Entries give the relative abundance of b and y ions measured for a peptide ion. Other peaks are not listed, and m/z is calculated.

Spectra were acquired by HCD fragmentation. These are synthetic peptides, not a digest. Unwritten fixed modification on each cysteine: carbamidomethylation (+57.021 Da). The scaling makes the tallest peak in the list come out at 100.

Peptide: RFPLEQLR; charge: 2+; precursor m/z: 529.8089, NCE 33
175.119 : 84 y1
288.203 : 8 y2
304.177 : 21 b2
322.182 : 7 b5 2+
378.224 : 16 y6 2+
416.262 : 23 y3
451.758 : 6 y7 2+
514.314 : 25 b4
545.304 : 7 y4
643.356 : 48 b5
658.388 : 8 y5
755.441 : 100 y6
771.415 : 46 b6
884.499 : 27 b7
902.509 : 68 y7

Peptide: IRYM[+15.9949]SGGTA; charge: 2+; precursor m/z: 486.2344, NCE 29
191.103 : 53 y2
248.124 : 8 y3
270.192 : 21 b2
362.676 : 15 b6 2+
391.187 : 17 b7 2+
441.711 : 40 b8 2+
580.291 : 28 b4
667.323 : 26 b5
724.345 : 65 b6
781.366 : 100 b7
858.377 : 10 y8
882.414 : 41 b8

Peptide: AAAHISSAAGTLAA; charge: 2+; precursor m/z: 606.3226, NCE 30
143.081 : 21 b2
161.092 : 61 y2
214.119 : 13 b3
274.176 : 9 y3
390.704 : 5 b9 2+
419.214 : 8 b10 2+
464.262 : 4 b5
469.738 : 49 b11 2+
503.282 : 40 y6
526.280 : 24 b12 2+
561.799 : 7 b13 2+
709.363 : 12 b8
780.400 : 21 b9
837.421 : 32 b10
938.469 : 100 b11
1051.553 : 21 b12

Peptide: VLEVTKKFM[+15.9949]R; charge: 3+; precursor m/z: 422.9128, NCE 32
175.119 : 33 y1
213.160 : 34 b2
299.163 : 3 y4 2+
322.154 : 5 y2
342.202 : 10 b3
363.210 : 17 y5 2+
413.734 : 61 y6 2+
463.268 : 61 y7 2+
469.223 : 36 y3
527.789 : 100 y8 2+
584.331 : 94 y9 2+
597.318 : 62 y4
725.413 : 30 y5
826.460 : 44 y6
925.529 : 12 y7

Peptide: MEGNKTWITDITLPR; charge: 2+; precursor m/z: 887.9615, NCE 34
175.119 : 33 y1
261.090 : 27 b2
272.172 : 43 y2
318.112 : 9 b3
385.256 : 9 y3
432.155 : 12 b4
486.303 : 10 y4
599.388 : 60 y5
661.297 : 27 b6
714.414 : 16 y6
815.462 : 55 y7
928.546 : 46 y8
1114.625 : 100 y9
1215.673 : 93 y10
1343.768 : 8 y11